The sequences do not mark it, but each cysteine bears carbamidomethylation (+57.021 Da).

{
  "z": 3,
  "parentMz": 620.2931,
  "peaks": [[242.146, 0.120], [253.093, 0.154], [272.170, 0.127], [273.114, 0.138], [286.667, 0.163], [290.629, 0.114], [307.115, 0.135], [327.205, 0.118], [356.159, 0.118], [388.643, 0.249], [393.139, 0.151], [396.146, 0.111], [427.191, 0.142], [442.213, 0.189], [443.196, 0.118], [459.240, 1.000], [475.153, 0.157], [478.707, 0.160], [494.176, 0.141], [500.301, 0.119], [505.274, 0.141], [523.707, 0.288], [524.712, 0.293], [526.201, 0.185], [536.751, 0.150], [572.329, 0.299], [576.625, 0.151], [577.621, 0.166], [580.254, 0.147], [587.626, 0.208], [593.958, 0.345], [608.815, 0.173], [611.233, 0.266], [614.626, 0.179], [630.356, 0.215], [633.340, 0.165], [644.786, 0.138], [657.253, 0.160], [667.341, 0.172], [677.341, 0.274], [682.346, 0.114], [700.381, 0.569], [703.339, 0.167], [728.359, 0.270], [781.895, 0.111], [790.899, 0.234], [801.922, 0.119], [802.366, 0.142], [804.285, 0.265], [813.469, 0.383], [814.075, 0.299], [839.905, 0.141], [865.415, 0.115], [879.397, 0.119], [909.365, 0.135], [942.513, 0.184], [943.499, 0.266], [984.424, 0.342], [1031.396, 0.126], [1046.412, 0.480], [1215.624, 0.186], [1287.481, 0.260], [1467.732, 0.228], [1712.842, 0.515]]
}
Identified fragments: {"y(3)+": 459.240, "y(4)+": 572.329, "y(4)++": 286.667, "y(5)+": 700.381, "y(6)+": 813.469, "y(7)+": 942.513, "y(9)+": 1215.624, "y(11)+": 1467.732, "y(12)++": 790.899, "b(6)+": 804.285, "b(8)+": 1046.412, "b(8)++": 523.707, "b(9)++": 580.254, "y(3)-NH3+": 442.213, "y(12)-H2O++": 781.895, "b(4)-CH4SO+": 443.196, "precursor-NH3+++": 614.626}
Potential peptides: {"M(ox)MLDHCLELQLFHR": "low", "MM(ox)LDHCLELQLFHR": "low"}
Protein match: Spectrin alpha chain, non-erythrocytic 1 (Sptan1, P16546); Protein positions: 1439-1452; Organism: Mus musculus; Neutral mass: 1857.857 Da

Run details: Sample from Mus musculus. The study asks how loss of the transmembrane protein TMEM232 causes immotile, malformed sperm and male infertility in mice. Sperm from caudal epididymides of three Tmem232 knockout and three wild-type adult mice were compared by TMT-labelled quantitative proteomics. Sample conditions: material: sperm from caudal epididymis; time: 8 weeks old; multiplexed genotypes: Tmem232 knockout and wild type. The digestion used trypsin. Recorded on timsTOF Pro. Multiply charged fragments may be listed at their singly charged m/z, since the data were charge-deconvoluted.